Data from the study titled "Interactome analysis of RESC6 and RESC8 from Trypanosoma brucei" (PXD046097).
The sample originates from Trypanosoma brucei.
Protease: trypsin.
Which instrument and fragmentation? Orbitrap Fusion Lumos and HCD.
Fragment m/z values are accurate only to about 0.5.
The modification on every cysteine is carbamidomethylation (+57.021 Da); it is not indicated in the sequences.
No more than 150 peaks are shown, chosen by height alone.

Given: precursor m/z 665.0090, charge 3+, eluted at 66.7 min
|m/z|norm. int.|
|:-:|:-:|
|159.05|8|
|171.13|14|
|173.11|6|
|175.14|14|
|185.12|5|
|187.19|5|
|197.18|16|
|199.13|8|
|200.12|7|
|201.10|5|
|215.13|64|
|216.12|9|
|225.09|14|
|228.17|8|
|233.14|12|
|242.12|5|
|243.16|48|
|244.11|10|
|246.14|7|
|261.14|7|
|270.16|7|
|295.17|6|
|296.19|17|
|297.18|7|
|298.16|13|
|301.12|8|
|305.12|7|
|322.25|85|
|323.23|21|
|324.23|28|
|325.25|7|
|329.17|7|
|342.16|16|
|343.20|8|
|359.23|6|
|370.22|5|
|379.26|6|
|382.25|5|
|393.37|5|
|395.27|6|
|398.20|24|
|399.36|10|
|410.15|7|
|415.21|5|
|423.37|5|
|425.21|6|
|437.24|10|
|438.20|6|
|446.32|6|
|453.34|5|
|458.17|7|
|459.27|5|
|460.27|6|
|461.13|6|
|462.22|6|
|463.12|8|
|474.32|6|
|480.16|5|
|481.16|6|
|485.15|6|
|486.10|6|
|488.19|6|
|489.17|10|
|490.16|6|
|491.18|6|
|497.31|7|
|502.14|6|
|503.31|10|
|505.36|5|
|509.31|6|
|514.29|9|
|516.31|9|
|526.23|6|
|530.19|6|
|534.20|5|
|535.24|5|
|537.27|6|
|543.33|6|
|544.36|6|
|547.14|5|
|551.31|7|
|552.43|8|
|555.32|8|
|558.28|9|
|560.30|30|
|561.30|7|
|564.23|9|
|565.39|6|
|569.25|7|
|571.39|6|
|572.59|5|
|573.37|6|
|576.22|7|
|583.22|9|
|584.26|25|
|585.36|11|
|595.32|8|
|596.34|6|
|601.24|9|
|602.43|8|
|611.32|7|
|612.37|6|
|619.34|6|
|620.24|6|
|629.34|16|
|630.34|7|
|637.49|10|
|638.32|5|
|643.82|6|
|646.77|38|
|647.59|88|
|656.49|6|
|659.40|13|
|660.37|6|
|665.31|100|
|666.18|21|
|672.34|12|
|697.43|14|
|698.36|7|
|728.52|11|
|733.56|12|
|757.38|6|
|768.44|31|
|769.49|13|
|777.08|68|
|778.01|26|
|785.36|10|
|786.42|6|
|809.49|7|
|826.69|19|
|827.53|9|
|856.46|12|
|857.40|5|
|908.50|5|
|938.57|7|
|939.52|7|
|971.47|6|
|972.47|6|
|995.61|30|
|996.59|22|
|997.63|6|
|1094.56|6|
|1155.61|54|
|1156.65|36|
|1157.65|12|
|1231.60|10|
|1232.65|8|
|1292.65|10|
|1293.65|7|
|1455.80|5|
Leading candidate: ELVVPYHCGGIALFDFR (confidence 99%)
Modified residues: only the fixed ones; Elemental formula: C93H137N23O24S; Monoisotopic mass: 1991.9928 Da; Taxon: Trypanosoma brucei
Annotation: 175.14 y1, 322.25 y2, 437.24 y3, 584.26 y4, 697.43 y5, 768.44 y6, 938.57 y8, 995.61 y9, 1155.61 y10, 1292.65 y11, 646.77 y11²⁺, 1455.80 y12, 728.52 y12²⁺, 777.08 y13²⁺, 826.69 y14²⁺, 243.16 b2, 342.16 b3, 225.09 b2-H2O, 324.23 b3-H2O, 423.37 b4-H2O, 1094.56 b10-H2O, 215.13 a2, 585.36 y4 13C, 698.36 y5 13C, 769.49 y6 13C, 996.59 y9 13C, 1156.65 y10 13C, 1293.65 y11 13C